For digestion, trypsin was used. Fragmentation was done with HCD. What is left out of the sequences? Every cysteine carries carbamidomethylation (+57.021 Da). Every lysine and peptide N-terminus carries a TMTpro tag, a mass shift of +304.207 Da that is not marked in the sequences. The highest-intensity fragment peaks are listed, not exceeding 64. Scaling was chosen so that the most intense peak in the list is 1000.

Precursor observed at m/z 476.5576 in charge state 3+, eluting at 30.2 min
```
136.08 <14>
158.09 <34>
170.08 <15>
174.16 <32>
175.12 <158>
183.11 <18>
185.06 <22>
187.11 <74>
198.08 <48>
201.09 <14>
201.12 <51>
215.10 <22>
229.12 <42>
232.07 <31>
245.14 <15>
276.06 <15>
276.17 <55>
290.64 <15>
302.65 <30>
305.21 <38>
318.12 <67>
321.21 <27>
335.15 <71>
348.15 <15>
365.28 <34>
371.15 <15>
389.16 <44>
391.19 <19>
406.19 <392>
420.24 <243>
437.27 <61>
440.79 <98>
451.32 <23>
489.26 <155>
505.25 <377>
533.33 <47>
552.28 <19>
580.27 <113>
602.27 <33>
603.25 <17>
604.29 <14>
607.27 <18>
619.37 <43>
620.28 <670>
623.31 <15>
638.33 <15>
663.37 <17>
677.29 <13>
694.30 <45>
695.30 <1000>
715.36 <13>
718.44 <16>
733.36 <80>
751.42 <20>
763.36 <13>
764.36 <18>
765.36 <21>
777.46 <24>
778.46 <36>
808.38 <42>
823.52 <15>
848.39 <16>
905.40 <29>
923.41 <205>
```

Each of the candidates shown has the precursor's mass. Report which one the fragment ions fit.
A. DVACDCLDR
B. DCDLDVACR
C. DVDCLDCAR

B, peptide DCDLDVACR. Match counts for b and y ions: 2 for A, 12 for B and 3 for C.

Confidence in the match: almost certain, 99%
Annotation: 175.12 y1; 335.15 y2; 406.19 y3; 505.25 y4; 620.28 y5; 733.36 y6; 848.39 y7; 420.24 b1; 580.27 b2; 695.30 b3; 808.38 b4; 923.41 b5; 158.09 y1-NH3; 318.12 y2-NH3; 389.16 y3-NH3; 602.27 y5-H2O; 603.25 y5-NH3; 715.36 y6-H2O; 677.29 b3-H2O; 905.40 b5-H2O; 552.28 a2; 187.11 internal DV-CO; 201.12 internal DL-CO; 215.10 internal DV; 229.12 internal DL; 232.07 internal AC; 276.06 internal CD; 305.21 tag ion